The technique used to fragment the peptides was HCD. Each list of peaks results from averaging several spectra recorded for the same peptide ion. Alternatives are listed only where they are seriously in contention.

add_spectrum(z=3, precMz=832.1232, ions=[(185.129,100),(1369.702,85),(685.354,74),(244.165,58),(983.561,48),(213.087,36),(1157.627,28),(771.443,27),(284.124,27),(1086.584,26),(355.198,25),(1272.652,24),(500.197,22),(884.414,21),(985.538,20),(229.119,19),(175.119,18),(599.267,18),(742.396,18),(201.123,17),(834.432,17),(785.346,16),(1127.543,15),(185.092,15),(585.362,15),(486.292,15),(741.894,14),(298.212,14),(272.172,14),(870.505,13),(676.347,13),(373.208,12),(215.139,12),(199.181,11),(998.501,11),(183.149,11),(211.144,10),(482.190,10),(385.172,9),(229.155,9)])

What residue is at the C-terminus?
K, that is, lysine.

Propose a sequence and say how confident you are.
TTAGLEVRALLPDATDVWVIEPK (confident)

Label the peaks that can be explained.
internal LP-CO = 183.149; b2-H2O+ = 185.092; internal AL = 185.129; internal EV-CO = 201.123; internal LP = 211.144; internal PD = 213.087; internal EV = 229.119; y2+ = 244.165; internal PDA = 284.124; internal ALL = 298.212; y3-H2O+ = 355.198; y3+ = 373.208; internal PDAT = 385.172; y4+ = 486.292; internal PDATD = 500.197; y5+ = 585.362; internal PDATDV = 599.267; y12-H2O++ = 676.347; y12++ = 685.354; y13++ = 741.894; y13++ 13C = 742.396; y6+ = 771.443; y7+ = 870.505; y8+ = 985.538; y9+ = 1086.584; y10+ = 1157.627; y11+ = 1272.652; y12+ = 1369.702

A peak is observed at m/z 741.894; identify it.
At m/z 741.894: y13++, corresponding to the last 13 residues (LPDATDVWVIEPK), charge 2+.

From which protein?
1,4-alpha-glucan branching enzyme GlgB (glgB, P07762), residues 30 to 52.